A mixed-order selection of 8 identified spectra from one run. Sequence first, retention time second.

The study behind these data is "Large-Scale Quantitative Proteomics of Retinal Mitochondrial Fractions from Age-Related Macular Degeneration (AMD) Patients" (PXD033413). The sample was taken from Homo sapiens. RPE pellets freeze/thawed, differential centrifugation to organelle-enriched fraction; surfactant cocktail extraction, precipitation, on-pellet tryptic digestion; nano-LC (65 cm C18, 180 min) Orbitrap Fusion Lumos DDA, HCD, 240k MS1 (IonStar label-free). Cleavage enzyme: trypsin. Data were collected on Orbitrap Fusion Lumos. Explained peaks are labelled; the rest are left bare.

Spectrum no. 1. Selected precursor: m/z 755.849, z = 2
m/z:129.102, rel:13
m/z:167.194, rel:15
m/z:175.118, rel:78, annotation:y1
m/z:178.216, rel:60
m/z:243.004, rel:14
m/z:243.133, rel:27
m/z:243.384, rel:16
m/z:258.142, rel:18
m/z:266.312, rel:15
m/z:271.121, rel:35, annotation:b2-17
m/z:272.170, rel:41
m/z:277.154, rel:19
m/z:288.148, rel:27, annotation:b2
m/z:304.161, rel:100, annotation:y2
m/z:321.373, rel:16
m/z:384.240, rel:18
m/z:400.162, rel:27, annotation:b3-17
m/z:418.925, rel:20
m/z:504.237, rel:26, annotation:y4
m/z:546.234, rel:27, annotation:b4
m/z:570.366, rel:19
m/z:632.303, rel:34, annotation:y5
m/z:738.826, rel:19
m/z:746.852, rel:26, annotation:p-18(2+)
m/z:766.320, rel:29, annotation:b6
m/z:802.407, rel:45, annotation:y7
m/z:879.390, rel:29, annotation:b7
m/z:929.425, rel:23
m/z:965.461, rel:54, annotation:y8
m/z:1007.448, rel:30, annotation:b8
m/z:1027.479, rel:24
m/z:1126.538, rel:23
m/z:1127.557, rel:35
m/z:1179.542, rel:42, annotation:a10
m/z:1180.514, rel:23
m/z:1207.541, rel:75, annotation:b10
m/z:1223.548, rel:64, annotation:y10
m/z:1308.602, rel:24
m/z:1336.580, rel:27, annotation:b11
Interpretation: MREEYGIQAEER
Posterior probability: 99%
Retention time: 28.5 min

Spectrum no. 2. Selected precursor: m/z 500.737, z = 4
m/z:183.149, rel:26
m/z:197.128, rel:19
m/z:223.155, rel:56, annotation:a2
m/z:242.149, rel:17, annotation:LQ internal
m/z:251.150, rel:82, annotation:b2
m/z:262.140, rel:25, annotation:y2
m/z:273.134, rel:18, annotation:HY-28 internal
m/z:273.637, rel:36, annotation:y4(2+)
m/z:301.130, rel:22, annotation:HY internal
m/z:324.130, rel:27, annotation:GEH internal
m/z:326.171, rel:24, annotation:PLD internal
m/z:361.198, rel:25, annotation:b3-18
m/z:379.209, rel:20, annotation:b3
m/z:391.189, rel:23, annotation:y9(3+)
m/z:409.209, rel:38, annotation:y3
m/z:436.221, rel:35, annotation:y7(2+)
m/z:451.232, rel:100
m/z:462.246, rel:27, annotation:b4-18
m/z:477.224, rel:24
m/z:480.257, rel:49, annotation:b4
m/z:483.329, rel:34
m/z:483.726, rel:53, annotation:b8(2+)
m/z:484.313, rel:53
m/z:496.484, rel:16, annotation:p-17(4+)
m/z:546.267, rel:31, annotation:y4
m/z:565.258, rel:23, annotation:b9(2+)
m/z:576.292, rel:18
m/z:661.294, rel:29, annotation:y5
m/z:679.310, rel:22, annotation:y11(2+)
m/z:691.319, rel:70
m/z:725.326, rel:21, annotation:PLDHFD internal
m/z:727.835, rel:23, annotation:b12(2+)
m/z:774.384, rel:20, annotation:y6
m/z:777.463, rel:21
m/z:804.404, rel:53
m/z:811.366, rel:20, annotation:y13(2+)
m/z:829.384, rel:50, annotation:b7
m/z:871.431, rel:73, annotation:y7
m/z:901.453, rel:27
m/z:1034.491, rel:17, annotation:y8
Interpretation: HLQTYGEHYPLDHFDK
Posterior probability: 99%
Likely co-fragmented peptide: VPLDVAC(+57.02)AR (2+, m/z 500.76): b2 197.128, y4 477.224, y5 576.292, y6 691.319, y7 804.404, y8 901.453
Retention time: 39.9 min

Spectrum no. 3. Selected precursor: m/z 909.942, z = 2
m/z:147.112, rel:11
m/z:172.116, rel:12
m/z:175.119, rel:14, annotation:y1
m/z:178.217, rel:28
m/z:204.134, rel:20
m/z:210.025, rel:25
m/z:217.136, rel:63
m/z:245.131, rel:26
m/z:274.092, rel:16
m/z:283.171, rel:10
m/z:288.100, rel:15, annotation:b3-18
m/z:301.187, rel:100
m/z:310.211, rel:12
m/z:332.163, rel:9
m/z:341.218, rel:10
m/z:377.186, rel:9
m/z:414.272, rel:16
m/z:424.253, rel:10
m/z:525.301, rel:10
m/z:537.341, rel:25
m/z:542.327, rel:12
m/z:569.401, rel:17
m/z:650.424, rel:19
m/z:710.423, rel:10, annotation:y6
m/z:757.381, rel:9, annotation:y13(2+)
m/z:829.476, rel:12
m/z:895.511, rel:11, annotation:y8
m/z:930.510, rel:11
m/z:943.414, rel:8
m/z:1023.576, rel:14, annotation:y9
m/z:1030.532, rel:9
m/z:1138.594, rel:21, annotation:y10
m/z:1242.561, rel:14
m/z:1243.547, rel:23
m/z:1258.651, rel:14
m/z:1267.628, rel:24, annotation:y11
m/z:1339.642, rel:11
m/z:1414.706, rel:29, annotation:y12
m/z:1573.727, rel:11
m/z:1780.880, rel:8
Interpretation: MSSVFEDQNAATHLIR
Posterior probability: 99%
Retention time: 68.1 min

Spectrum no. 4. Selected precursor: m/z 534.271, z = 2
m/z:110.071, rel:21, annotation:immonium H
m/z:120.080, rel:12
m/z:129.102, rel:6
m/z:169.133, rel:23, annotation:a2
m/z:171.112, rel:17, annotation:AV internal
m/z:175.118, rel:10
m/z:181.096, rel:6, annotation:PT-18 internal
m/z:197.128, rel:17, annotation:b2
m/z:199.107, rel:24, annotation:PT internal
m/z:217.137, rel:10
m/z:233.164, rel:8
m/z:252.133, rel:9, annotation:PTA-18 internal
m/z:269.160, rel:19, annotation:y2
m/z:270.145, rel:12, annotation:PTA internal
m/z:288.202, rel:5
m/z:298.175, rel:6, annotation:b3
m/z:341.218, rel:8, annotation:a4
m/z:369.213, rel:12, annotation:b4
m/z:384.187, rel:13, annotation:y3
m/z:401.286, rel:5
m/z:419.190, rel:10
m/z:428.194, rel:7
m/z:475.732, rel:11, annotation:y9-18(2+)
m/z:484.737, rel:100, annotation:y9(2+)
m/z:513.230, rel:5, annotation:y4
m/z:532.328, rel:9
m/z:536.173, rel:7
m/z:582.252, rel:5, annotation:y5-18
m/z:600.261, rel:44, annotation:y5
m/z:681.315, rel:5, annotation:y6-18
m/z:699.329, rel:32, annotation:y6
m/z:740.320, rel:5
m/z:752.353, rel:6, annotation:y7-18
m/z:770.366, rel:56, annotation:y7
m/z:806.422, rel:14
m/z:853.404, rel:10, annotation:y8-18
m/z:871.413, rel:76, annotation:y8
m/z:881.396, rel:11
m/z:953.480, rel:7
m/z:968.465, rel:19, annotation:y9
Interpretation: VPTAVSEDHL
Posterior probability: 99%
Retention time: 41.3 min

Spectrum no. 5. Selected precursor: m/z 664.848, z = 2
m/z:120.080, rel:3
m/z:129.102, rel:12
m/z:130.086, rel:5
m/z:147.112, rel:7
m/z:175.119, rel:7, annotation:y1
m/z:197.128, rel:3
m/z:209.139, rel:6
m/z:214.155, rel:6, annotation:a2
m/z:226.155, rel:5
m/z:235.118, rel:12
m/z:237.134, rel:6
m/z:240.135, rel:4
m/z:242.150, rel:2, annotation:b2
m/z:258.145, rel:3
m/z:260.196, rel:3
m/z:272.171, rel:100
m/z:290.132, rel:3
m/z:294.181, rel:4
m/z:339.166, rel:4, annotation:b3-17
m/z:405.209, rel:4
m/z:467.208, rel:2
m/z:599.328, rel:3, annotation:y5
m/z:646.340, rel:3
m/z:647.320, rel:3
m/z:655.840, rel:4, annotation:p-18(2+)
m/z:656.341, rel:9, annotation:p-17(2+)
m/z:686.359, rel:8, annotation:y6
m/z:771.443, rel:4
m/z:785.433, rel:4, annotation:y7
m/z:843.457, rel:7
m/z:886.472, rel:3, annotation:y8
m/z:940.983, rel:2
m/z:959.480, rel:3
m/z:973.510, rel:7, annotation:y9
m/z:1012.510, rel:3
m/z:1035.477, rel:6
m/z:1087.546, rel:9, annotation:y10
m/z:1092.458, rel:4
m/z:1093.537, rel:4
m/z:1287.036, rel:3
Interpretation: QLNSTVSSLHSR
Posterior probability: 99%
Retention time: 26.4 min

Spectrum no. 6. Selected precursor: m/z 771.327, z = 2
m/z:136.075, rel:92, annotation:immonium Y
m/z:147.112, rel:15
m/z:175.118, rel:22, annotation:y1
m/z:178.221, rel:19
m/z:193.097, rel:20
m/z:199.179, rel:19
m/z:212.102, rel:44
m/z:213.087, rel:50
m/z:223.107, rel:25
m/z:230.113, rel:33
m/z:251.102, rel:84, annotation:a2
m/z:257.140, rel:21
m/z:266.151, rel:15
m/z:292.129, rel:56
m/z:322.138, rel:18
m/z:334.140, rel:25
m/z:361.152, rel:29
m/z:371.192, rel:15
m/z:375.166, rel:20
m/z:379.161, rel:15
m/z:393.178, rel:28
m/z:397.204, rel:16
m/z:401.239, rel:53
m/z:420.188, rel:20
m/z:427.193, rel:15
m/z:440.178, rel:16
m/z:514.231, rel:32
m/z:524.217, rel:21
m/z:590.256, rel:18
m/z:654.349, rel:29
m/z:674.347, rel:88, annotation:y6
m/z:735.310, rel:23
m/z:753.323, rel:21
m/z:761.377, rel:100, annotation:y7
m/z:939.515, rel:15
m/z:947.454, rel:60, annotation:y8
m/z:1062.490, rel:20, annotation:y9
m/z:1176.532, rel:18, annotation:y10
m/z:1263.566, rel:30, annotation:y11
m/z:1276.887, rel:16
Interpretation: DYSNDWSPSDTVR
Posterior probability: 99%
Retention time: 55.4 min

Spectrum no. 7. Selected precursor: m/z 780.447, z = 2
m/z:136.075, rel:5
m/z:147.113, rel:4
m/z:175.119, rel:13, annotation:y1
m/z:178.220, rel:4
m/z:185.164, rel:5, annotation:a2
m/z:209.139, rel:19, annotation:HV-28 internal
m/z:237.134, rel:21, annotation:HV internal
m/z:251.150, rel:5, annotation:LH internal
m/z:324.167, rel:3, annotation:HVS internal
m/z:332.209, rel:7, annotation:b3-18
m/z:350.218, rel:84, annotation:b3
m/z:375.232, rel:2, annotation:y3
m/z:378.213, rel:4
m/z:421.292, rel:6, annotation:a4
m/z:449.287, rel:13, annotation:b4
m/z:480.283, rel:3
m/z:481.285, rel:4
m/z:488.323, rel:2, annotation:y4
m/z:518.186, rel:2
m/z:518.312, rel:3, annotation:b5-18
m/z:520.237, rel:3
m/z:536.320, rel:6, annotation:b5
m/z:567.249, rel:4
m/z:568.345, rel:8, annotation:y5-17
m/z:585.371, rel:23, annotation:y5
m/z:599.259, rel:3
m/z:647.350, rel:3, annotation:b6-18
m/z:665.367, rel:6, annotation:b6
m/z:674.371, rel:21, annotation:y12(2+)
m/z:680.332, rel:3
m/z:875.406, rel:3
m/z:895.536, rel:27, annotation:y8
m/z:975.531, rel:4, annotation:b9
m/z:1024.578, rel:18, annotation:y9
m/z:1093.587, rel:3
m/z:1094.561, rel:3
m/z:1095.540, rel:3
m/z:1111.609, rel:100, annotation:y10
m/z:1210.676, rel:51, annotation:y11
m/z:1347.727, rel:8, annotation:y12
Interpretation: VLHVSENPVPLTVR
Posterior probability: 99%
Retention time: 61.9 min

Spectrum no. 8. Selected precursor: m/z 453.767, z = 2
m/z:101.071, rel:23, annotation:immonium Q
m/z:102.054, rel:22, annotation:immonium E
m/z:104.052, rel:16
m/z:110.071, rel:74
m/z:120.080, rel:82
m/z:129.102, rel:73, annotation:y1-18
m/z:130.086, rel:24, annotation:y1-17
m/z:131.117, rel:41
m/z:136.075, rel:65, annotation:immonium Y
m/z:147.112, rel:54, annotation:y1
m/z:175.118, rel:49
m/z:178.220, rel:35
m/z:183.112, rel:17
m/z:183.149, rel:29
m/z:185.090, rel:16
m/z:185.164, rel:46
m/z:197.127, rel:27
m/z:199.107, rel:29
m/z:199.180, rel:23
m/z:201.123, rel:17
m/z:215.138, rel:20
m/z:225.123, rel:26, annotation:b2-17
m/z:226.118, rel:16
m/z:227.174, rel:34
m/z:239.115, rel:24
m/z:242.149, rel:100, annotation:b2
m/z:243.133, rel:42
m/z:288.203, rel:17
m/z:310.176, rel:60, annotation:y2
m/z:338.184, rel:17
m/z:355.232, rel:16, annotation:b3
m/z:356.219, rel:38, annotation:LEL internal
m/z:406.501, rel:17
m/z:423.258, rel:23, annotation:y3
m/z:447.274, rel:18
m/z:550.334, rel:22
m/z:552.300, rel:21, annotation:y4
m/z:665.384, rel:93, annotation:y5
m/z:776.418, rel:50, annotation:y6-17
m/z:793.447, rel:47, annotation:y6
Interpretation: LQLELYK
Posterior probability: 99%
Retention time: 64.8 min